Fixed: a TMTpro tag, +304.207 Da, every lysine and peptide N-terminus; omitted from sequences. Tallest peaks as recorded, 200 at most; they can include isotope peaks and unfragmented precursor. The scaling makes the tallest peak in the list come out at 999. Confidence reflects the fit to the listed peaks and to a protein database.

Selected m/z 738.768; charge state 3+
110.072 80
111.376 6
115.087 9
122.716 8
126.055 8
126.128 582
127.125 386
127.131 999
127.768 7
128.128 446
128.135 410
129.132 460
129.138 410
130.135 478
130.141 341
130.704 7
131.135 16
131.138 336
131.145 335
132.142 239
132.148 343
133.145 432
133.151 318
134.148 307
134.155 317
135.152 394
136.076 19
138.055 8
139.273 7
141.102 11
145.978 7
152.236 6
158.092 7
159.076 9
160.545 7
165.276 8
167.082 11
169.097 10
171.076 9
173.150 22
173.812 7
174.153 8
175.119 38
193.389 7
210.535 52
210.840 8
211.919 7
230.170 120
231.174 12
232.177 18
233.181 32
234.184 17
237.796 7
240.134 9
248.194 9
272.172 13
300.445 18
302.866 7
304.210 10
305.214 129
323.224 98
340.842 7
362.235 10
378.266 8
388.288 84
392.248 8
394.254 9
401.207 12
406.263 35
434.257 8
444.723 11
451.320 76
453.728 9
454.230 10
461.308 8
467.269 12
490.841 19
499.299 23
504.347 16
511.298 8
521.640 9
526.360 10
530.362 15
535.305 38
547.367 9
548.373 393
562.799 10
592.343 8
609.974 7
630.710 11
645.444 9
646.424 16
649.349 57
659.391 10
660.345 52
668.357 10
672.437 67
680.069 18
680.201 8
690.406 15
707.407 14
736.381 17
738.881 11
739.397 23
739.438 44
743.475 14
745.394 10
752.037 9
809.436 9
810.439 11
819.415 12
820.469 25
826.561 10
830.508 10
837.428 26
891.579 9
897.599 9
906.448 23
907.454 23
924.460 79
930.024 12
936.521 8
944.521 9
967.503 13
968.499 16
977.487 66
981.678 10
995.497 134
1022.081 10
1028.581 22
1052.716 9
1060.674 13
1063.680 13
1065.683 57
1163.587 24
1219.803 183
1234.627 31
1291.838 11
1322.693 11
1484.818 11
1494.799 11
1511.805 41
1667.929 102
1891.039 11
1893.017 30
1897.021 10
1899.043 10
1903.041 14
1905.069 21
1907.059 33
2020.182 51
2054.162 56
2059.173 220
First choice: TENSTSAPAAKPK (firm)
Modified residues: only the fixed ones
Elemental formula: C78[13C]21H167N19[15N]6O30
Monoisotopic mass: 2213.2837 Da
Intensity explained: 81%
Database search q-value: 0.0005
Protein: Histone H1.0 (H1-0, P07305)
Residues: 2-14
Observed mass: 2213.282 Da
Stretches of unproven order: P8-A9
Fragment assignments:
| m/z | ion |
|---|---|
| 451.32 | y1 |
| 548.37 | y2 |
| 490.84 | y3²⁺ |
| 526.36 | y4²⁺ |
| 1219.80 | y6 |
| 406.26 | b1 |
| 535.31 | b2 |
| 649.35 | b3 |
| 736.38 | b4 |
| 837.43 | b5 |
| 924.46 | b6 |
| 995.50 | b7 |
| 1163.59 | b9 |
| 1234.63 | b10 |
| 530.36 | y2-H2O |
| 819.42 | b5-H2O |
| 906.45 | b6-H2O |
| 977.49 | b7-H2O |
| 378.27 | a1 |
| 809.44 | a5 |
| 967.50 | a7 |
| 240.13 | int. APA |
| 672.44 | int. PAAK |
| 305.21 | intact tag |
| 126.13 | tag reporter |
| 127.13 | tag reporter |
| 127.13 | tag reporter |
| 128.13 | tag reporter |
| 128.14 | tag reporter |
| 129.13 | tag reporter |
| 129.14 | tag reporter |
| 130.14 | tag reporter |
| 130.14 | tag reporter |
| 131.14 | tag reporter |
| 131.14 | tag reporter |
| 131.15 | tag reporter |
| 132.14 | tag reporter |
| 132.15 | tag reporter |
| 133.15 | tag reporter |
| 133.15 | tag reporter |
| 134.15 | tag reporter |
| 134.16 | tag reporter |
| 135.15 | tag reporter |
| 907.45 | b6-H2O isotope |
| 968.50 | a7 isotope |

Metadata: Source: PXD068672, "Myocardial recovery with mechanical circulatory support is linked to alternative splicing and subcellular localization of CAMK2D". Sample origin: Homo sapiens. The sample: material: left ventricular myocardium. For digestion, trypsin was used. The measurements were made on Q Exactive HF-X. The software merged each recognised isotope cluster into one peak at charge 1.